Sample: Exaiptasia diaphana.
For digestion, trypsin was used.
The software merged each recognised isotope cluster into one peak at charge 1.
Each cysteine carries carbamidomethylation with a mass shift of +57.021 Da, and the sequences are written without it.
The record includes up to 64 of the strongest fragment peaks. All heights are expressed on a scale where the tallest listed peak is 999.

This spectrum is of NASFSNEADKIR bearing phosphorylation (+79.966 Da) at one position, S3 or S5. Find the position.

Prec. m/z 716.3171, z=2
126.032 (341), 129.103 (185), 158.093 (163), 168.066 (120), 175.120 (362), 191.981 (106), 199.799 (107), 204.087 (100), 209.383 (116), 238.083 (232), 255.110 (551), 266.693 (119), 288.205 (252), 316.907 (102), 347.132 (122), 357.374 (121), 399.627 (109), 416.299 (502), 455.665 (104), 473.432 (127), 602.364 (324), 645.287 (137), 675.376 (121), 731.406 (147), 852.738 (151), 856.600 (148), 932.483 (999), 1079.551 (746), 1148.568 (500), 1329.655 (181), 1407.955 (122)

The site turns out to be S3: NAS(ph)FSNEADKIR. The evidence from y8 at 932.483 and y9 at 1079.551 fits S3 and not S5.

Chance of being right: 99%
Assignments: a2 158.093; y1 175.120; b3-98 255.110; y2 288.205; y3 416.299; y5 602.364; y6 731.406; y8 932.483; y9 1079.551; y10-98 1148.568